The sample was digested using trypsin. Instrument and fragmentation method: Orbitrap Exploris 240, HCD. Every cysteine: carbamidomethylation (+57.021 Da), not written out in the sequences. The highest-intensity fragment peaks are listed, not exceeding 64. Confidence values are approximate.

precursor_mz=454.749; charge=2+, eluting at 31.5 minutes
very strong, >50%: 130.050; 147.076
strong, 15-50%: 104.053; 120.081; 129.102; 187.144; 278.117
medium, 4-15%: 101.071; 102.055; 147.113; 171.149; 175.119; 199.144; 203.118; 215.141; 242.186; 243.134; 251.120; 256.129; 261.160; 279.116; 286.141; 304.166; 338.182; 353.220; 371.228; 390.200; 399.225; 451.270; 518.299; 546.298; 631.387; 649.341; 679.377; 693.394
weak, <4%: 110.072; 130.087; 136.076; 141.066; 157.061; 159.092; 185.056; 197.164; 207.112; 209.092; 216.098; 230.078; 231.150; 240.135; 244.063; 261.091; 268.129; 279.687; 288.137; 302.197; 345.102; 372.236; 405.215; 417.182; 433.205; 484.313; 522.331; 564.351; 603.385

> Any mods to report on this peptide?
The answer is no.

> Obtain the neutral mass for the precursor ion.
M = (m/z − 1.00728) × 2 = 907.483 Da.

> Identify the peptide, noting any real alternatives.
  LKEIFMQ: 90%

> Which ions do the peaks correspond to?
101.071: Imm-Q
102.055: Imm-E
104.053: Imm-M
120.081: Imm-F
130.050: y1-NH3
147.076: y1
215.141: internal-EI-CO
242.186: b2
243.134: internal-EI
251.120: internal-FM-CO
261.091: y2-NH3
261.160: internal-IF
278.117: y2
279.116: internal-FM
353.220: b3-H2O
371.228: b3
390.200: internal-EIF
484.313: b4
518.299: internal-KEIF
603.385: a5
631.387: b5

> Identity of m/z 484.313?
That's b4 at m/z 484.313, in other words the first 4 residues (LKEI), charge 1+.

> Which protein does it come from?
Myosin-10 (MYH10, P35580), residues 1851 to 1857.

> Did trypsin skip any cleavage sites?
1, on the C-terminal side of K2.